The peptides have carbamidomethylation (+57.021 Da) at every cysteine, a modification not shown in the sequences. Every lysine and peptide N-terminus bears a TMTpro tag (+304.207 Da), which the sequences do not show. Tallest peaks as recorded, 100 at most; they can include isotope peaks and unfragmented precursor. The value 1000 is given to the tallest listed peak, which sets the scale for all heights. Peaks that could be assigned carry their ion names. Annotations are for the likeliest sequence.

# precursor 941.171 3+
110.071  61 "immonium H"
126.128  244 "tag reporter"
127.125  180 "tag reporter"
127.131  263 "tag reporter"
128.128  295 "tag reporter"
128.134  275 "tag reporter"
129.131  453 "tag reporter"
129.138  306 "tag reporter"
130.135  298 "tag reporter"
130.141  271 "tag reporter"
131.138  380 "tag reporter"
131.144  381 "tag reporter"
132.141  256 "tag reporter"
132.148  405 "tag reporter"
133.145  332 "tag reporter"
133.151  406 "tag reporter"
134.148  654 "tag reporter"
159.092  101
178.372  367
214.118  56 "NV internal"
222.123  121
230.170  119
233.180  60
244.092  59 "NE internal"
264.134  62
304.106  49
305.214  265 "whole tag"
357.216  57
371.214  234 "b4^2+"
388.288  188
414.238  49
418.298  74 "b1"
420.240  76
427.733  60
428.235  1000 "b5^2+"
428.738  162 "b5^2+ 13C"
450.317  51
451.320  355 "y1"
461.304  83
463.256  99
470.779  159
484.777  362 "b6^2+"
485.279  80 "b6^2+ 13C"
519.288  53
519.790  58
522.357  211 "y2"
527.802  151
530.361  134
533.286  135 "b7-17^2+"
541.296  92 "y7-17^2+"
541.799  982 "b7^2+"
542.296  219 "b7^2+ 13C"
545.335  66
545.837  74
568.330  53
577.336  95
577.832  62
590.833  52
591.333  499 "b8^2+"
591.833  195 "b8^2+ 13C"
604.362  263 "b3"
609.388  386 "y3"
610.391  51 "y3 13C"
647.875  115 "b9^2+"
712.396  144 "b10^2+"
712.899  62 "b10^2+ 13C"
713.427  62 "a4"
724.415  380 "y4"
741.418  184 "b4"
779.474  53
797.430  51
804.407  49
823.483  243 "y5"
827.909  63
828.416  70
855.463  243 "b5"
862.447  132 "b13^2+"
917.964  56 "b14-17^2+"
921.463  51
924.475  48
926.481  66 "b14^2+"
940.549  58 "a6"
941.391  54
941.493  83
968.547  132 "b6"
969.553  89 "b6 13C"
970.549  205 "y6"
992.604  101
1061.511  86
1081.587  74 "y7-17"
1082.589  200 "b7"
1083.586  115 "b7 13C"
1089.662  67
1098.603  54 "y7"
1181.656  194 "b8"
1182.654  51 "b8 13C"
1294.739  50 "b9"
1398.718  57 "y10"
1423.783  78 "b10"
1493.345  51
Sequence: LGEHNINVLEGNEQFVDSAK
Match confidence: very high
PTMs: only the fixed ones
Elemental formula: C111[13C]14H199N29[15N]4O40
Calculated monoisotopic mass: 2820.4903 Da
Matched intensity: 81%
Bonds covered: 16 of 19
Neutral mass: 2820.491 Da
Residues whose order the peaks leave open: G2-E3, G11-E13

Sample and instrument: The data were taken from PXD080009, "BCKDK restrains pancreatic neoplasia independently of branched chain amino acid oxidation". The sample material stems from Mus musculus. Experimental condition: material: pancreas tissue; extract: phosphopeptide enrichment (Fe-NTA). Enzyme: trypsin. Fragmentation: HCD; instrument: Orbitrap Fusion Lumos.